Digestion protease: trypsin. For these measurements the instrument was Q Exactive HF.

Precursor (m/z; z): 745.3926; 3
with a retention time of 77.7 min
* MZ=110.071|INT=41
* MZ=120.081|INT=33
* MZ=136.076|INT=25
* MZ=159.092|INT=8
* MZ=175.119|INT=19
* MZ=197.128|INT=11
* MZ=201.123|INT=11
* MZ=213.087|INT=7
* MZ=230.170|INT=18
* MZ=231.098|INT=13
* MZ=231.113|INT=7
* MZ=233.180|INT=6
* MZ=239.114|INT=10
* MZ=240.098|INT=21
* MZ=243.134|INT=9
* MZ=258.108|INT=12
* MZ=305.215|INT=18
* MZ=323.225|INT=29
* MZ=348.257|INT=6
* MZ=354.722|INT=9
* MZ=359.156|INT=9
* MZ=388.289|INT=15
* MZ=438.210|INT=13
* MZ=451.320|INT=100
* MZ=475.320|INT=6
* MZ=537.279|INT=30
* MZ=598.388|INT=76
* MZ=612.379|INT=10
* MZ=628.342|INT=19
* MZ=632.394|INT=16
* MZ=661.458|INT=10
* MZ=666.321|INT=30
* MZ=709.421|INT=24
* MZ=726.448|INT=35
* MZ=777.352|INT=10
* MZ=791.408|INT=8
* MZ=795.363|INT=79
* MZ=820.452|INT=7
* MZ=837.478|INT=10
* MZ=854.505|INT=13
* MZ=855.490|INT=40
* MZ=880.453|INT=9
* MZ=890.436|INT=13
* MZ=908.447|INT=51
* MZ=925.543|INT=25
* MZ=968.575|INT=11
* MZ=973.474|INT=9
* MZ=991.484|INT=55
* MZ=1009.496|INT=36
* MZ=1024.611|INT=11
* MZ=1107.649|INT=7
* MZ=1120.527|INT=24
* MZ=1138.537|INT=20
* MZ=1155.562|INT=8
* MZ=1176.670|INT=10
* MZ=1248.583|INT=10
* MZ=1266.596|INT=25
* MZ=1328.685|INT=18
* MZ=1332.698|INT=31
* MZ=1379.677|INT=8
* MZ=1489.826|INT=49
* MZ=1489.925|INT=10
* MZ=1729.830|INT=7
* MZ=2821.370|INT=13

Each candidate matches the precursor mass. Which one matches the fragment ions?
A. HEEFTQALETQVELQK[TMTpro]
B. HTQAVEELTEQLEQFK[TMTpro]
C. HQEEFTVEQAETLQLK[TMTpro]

Answer: B

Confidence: 0.99
Annotated peaks:
ion	m/z
y1	451.32
y2	598.39
y3	726.45
y4	855.49
y5	968.58
b2	239.11
b4	438.21
b5	537.28
b6	666.32
b7	795.36
b8	908.45
b9	1009.50
b10	1138.54
b11	1266.60
b12	1379.68
y3-NH3	709.42
y4-H2O	837.48
b7-H2O	777.35
b8-H2O	890.44
b9-H2O	991.48
b10-H2O	1120.53
b11-H2O	1248.58
a8	880.45
TE-H2O internal	213.09
TE internal	231.10
EQ-H2O internal	240.10
EL internal	243.13
EQ internal	258.11
TEQ internal	359.16
imm H	110.07
imm F	120.08
intact tag	305.22